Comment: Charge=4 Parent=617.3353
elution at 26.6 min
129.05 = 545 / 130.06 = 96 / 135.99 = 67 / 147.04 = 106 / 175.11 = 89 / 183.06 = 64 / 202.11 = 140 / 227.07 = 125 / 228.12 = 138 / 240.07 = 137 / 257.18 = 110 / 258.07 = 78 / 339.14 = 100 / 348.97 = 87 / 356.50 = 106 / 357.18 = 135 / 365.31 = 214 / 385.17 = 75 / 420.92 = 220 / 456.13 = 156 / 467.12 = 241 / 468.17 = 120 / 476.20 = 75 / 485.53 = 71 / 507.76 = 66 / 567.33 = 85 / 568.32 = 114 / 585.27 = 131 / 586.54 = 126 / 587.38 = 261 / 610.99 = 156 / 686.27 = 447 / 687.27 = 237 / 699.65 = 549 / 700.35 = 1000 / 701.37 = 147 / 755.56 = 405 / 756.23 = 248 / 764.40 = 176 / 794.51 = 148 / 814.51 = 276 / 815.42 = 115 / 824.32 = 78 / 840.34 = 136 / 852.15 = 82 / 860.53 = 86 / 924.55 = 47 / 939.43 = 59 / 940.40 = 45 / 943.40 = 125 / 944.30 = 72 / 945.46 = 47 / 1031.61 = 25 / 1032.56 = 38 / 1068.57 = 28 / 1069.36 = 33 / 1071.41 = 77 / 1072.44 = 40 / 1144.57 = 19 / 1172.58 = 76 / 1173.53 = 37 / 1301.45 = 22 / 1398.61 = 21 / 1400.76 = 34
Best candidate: VKEVQQQVEPETQEKPLTTVR (0.99)
Formula: C106H180N30O37
Calculated mass: 2465.3126 Da
Precursor error: -0.2 ppm
Protein's organism: Xenopus laevis
Neutral mass: 2465.312 Da
Fragment matches:
ion	m/z
y12²⁺	700.35
y6	686.27
y13-H2O²⁺	755.56
y7	814.51
y12³⁺	467.12
y6+i	687.27
b7²⁺	420.92
y13²⁺	764.40
b4	456.13
b2	228.12
b7	840.34
b3 or y3-H2O	357.18
y10²⁺	586.54
y8	943.40
y7+i	815.42
y2-NH3	257.18
b6²⁺	356.50
b3-H2O	339.14
y1	175.11
b5-NH3	567.33
y9	1071.41
y10	1172.58
y4	476.20
y8+i	944.30
y9+i	1072.44
y10+i	1173.53
b9	1068.57
y11	1301.45
y12	1398.61

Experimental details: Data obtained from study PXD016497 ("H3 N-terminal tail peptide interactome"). The material is from Xenopus laevis. Experimental condition: material: egg extract; extract: biotinylated H3.3 N-terminal tail peptide pull-down, streptavidin beads. Protease for the digest: trypsin. Which instrument and fragmentation? Orbitrap Fusion and HCD. The fragment scans are low resolution (about ±0.5 m/z).